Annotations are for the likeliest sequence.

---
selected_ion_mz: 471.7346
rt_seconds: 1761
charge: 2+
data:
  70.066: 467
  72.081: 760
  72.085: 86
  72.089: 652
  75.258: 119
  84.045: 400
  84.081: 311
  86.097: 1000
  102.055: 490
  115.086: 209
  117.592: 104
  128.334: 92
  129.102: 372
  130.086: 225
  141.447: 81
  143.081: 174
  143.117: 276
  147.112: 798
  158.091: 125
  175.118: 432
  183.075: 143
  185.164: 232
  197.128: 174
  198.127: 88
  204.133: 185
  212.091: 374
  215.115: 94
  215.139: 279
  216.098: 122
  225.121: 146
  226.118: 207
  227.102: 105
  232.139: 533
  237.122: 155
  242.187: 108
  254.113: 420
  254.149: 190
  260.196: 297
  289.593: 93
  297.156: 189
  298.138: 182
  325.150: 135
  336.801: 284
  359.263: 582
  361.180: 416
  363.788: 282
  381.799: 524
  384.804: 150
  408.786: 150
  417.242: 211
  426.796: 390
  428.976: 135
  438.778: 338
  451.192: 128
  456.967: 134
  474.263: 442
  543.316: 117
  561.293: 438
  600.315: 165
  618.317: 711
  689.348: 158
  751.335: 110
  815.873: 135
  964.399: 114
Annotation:
y1 +R 175.118
y2 +G 232.139
y3 +E 361.180
y4 +L 474.263
y5 +S 561.293
y6 +G 618.317
y7 +A 689.348
b2 +(pyro)-QA 183.075
b3 +A 254.113
b4 +A 325.150
y1-NH3 158.091
y2-NH3 215.115
y6-H2O 600.315
b6-H2O 451.192
a1 84.045
a3 226.118
a4 297.156
int. AGS 216.098
imm. L/I 86.097
imm. E 102.055
What it could be:
  (pyro)-QAAAGSLEGR, probability 0.99
Modifications: cyclisation to pyroglutamate on the N-terminus
Error: -2.1 ppm
Explained intensity: 38%
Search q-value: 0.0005
Source protein: DNA primase (dnaG, A0A0K2G8I1)
Protein positions: 376-385
Observed mass: 941.455 Da
Order not shown by the fragments: Q1-A2

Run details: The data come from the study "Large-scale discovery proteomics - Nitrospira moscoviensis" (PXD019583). In terms of species, the sample is from Nitrospira moscoviensis. Experimental condition: run type: fraction series; strain: M-1; genome: NZ_CP011801.1; material: cells; medium: NOB mineral salts medium with nitrite; setting: membrane bioreactor, steady state; extract: soluble protein fraction, high pH reversed-phase fractionated; fraction: high pH fraction 1. Proteolytic enzyme: trypsin. The mass spectrometer was Q Exactive.